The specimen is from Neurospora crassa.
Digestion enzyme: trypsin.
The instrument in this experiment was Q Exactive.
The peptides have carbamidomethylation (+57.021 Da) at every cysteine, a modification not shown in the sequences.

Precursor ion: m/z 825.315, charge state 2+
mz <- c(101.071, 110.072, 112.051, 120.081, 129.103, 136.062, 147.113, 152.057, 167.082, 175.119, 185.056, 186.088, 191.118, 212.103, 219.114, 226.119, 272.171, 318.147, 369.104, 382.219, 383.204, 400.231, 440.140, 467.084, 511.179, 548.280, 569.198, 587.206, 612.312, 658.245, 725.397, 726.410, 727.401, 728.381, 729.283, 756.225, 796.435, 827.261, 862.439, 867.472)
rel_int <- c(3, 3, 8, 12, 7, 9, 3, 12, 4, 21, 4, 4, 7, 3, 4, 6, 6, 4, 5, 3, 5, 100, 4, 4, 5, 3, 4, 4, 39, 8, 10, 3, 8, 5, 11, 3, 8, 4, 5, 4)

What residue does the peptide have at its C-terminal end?
Arginine, written R.

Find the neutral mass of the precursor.
From (m/z − 1.00728) × 2 we get 1648.615 Da.

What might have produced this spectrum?
1. AFS(ph)DS(ph)DAAIPDPQR [0.99]

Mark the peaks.
Q immonium at 101.071, F immonium at 120.081, y1+ at 175.119, a2+ at 191.118, b2+ at 219.114, int(PQ) at 226.119, y3-H2O+ at 382.219, y3-NH3+ at 383.204, y3+ at 400.231, y5+ at 612.312, y6+ at 725.397, b7-H3PO4+ at 756.225, y7+ at 796.435, b8-H3PO4+ at 827.261, y8+ at 867.472

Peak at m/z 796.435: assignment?
That peak, m/z 796.435, is y7+: the last 7 residues (AIPDPQR), charge 1+.

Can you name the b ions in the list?
b2.